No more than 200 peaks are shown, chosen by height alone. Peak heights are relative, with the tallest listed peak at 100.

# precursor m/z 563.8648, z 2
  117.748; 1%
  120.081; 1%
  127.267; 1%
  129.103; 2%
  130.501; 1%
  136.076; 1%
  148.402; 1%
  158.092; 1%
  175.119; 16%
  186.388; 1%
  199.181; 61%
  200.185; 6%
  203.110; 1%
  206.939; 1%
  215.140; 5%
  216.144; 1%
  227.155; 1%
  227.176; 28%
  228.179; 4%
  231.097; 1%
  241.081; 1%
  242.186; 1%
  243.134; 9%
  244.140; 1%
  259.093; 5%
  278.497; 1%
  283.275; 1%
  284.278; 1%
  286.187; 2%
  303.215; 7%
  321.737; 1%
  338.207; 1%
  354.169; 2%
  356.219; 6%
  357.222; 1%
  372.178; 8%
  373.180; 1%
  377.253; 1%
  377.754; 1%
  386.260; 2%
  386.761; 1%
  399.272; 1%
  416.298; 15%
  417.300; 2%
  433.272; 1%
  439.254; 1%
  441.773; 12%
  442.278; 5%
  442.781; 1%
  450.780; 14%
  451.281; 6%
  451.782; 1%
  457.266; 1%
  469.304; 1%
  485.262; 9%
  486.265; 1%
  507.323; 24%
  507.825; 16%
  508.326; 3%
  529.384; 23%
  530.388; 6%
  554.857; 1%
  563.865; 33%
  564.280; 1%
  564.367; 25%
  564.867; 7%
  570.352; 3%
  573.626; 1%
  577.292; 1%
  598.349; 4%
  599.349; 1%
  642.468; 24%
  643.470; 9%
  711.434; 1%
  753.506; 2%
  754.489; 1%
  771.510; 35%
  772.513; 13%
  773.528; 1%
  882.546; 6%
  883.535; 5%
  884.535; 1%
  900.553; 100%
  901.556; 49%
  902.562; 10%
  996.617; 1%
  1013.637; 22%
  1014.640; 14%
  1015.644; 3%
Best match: ILEELLLKR
Estimated confidence: 0.90
Could also be: ILEEILIKR 0.10
The sequence fits with Ile and with Leu.
Modified residues: none
Theoretical neutral mass: 1125.7121 Da
Precursor error: +2.6 ppm
Measured neutral mass: 1125.715 Da
What each peak is (top candidate):
- y1-17, 158.092
- y1, 175.119
- a2, 199.181
- a2 isotope, 200.185
- int(LE-28), 215.140
- int(LE-28) isotope, 216.144
- b2, 227.176
- b2 isotope, 228.179
- int(EE-28), 231.097
- int(EE-18), 241.081
- int(LK), 242.186
- int(LE), 243.134
- int(LE) isotope, 244.140
- int(EE), 259.093
- y2-17, 286.187
- y2, 303.215
- y5^2, 321.737
- b3-18, 338.207
- int(LEE-18), 354.169
- b3, 356.219
- b3 isotope, 357.222
- int(LEE), 372.178
- int(LEE) isotope, 373.180
- y6-18^2, 377.253
- y6-18^2 isotope, 377.754
- y6^2, 386.260
- y6^2 isotope, 386.761
- y3-17, 399.272
- y3, 416.298
- y3 isotope, 417.300
- y7-18^2, 441.773
- y7-18^2 isotope, 442.278
- y7-18^2 2nd isotope, 442.781
- y7^2, 450.780
- y7^2 isotope, 451.281
- y7^2 2nd isotope, 451.782
- a4, 457.266
- int(ELLL), 469.304
- b4, 485.262
- b4 isotope, 486.265
- y8^2, 507.323
- y8^2 isotope, 507.825
- y8^2 2nd isotope, 508.326
- y4, 529.384
- y4 isotope, 530.388
- precursor-18^2, 554.857
- precursor^2, 563.865
- precursor^2 isotope, 564.367
- precursor^2 2nd isotope, 564.867
- a5, 570.352
- b5, 598.349
- b5 isotope, 599.349
- y5, 642.468
- y5 isotope, 643.470
- b6, 711.434
- y6-18, 753.506
- y6-17, 754.489
- y6, 771.510
- y6 isotope, 772.513
- y7-18, 882.546
- y7-17, 883.535
- y7-17 isotope, 884.535
- y7, 900.553
- y7 isotope, 901.556
- y7 2nd isotope, 902.562
- y8-17, 996.617
- y8, 1013.637
- y8 isotope, 1014.640
- y8 2nd isotope, 1015.644

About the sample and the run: Biological source: Homo sapiens. Fragment ions were generated by HCD.